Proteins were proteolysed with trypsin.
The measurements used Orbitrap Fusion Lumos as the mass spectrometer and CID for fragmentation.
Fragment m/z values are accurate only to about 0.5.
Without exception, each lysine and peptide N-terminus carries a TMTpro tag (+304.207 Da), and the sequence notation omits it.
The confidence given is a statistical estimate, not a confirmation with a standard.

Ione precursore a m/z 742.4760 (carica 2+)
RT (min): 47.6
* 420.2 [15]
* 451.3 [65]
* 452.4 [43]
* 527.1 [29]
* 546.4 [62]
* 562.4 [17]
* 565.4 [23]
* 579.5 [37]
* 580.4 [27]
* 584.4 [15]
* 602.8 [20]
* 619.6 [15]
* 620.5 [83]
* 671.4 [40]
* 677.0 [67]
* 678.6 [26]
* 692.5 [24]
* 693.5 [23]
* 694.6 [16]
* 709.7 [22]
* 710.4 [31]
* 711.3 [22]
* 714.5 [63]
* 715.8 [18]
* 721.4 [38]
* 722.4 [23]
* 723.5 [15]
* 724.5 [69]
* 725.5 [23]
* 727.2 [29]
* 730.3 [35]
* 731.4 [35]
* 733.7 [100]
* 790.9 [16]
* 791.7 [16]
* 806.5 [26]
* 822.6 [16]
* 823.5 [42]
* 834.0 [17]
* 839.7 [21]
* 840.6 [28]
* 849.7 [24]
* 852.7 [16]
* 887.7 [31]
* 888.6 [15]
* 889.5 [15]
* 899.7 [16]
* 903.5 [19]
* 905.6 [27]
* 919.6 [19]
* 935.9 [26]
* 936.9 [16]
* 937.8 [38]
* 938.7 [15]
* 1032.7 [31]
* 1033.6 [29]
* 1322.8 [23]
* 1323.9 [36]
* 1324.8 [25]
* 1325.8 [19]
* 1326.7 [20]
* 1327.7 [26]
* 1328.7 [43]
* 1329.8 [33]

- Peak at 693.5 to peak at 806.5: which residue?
  The interval measures 113.0 and matches leucine or isoleucine (L/I), residue mass 113.1.

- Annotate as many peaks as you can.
  451.3 -> y1+, 579.5 -> y2+, 678.6 -> y3+, 919.6 -> y5+, 1032.7 -> y6+, 565.4 -> b2+, 693.5 -> b3+, 806.5 -> b4+, 905.6 -> b5+, 733.7 -> precursor-H2O++

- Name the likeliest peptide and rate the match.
  FIQLVQK
Probability: 98%

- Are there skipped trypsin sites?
  Zero missed sites.